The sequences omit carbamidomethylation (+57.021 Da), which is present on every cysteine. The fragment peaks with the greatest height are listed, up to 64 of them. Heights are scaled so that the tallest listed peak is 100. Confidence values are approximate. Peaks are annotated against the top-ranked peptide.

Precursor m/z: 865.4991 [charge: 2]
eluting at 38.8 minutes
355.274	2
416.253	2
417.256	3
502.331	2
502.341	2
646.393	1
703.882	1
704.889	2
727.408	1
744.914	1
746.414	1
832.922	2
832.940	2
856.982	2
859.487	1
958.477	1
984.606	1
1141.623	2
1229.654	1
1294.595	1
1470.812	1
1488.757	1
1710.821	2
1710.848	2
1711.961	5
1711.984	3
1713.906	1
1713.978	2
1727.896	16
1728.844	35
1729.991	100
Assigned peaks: 746.41 is y6; 859.49 is y7; 1141.62 is y10; 744.91 is y13++; 355.27 is b3; 502.34 is b4; 646.39 is b6; 984.61 is b9; 1470.81 is b13; 727.41 is b13-NH3++; 856.98 is p-NH3++; 1729.99 is p
Peptide: KLIFSGPQLQEQTIK
ID confidence: 0.90
Chemical formula: C79H132N20O23; Calculated mass: 1728.9774 Da; Error: +3.6 ppm; Matched intensity: 58%; Bonds covered: 8 of 14; Protein's organism: Chryseobacterium nematophagum; Precursor neutral mass: 1728.984 Da

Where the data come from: The sample comes from Chryseobacterium nematophagum. The study asks how Rhs toxin complexes (RtnA, RtnB, RtnC) of Chryseobacterium nematophagum are secreted and whether secretion depends on the type IX secretion system. Culture supernatant proteins (secretomes) from wild type and a T9SS mutant were compared by label-free proteomics, three replicates each. Experimental condition: material: culture supernatant (secreted proteins); time: overnight culture; extract: TCA precipitation. The protein sample was treated with trypsin for digestion. The measurements were made on timsTOF HT.